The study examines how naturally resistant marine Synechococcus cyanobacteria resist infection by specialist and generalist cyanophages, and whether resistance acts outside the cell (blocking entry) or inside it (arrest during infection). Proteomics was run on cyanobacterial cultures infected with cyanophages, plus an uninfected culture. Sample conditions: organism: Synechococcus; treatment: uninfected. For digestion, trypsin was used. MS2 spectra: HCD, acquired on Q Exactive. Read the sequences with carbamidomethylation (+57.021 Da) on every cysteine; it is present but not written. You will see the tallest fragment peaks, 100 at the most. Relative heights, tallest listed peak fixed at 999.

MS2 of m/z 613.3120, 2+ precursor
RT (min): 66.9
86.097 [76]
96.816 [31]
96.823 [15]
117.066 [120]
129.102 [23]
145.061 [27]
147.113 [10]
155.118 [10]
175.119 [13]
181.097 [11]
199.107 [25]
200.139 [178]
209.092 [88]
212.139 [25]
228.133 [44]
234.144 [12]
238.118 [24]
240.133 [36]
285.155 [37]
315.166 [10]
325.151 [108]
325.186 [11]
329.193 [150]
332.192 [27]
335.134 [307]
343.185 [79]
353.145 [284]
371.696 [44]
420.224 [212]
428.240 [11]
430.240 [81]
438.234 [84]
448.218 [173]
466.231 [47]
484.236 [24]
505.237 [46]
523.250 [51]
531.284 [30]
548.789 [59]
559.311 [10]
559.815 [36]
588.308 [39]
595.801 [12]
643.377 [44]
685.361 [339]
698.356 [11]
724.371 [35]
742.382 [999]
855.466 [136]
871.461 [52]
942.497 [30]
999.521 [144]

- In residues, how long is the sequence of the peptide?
  A total of 13 residues.

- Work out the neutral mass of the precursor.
  The neutral mass is 1224.609 Da, from (m/z − 1.00728) × 2.

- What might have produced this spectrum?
  - EPGSIGPGTTPGR - 0.99

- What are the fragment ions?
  {"y1": 175.119, "y3": 329.193, "y4": 430.240, "y5": 531.284, "y6": 588.308, "y7": 685.361, "y7 2+": 343.185, "y8": 742.382, "y8 2+": 371.696, "y9": 855.466, "y9 2+": 428.240, "y10": 942.497, "y11": 999.521, "y12 2+": 548.789, "b5": 484.236, "y8-H2O": 724.371, "b2-H2O": 209.092, "b4-H2O": 353.145, "b5-H2O": 466.231, "b6-H2O": 523.250, "a2": 199.107, "int. GS-CO": 117.066, "int. GS": 145.061, "int. GSIG": 315.166, "int. IGPG": 325.186, "immonium L/I": 86.097}

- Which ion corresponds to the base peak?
  Ion: y8. m/z: 742.382. Corresponds to the last 8 residues (GPGTTPGR), charge 1+.

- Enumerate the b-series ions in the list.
  b5.

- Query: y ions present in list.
  y1, y3, y4, y5, y6, y7, y8, y9, y10, y11 and y12.